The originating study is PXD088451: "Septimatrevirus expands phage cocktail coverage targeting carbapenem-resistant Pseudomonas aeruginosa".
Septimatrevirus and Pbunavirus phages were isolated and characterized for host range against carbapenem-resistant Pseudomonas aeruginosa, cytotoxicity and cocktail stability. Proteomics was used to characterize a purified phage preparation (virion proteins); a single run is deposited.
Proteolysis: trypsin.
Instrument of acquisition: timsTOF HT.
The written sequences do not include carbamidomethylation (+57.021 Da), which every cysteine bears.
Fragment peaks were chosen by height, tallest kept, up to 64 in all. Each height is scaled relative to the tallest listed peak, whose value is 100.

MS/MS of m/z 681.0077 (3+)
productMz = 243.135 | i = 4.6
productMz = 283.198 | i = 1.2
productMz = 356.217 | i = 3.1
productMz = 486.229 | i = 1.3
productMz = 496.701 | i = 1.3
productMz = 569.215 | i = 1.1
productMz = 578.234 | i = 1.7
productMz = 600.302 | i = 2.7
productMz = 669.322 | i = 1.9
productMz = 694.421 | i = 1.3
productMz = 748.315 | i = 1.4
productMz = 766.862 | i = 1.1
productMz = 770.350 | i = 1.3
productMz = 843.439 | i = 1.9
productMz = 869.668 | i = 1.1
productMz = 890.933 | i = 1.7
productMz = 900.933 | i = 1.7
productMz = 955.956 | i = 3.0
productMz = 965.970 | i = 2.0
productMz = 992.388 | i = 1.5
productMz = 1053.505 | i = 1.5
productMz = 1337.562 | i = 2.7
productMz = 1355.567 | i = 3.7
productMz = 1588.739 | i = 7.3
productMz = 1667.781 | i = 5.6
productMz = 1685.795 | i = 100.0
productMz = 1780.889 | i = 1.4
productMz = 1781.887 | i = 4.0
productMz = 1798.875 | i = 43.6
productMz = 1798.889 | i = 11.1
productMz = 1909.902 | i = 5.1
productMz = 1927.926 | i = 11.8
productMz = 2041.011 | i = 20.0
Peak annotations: y6 = 694.421; y9 = 1053.505; y11 2+ = 669.322; y14 = 1588.739; y15 = 1685.795; y16 = 1798.875; y17 = 1927.926; b2 = 243.135; b3 = 356.217; y15-H2O = 1667.781; y16-H2O = 1780.889; y16-H2O 2+ = 890.933; y17-H2O = 1909.902; y17-NH3 2+ = 955.956; precursor = 2041.011
Plausible peptides:
1) LELPGGHHFDEDYLSLAK (0.90)
PTMs: none; Monoisotopic mass: 2039.9953 Da; Mass error: +2.9 ppm; Matched intensity: 83%; Cleavages seen: 7 of 17; Order taken from the database: G5-H7, H8-F9, D10-D12, Y13-K18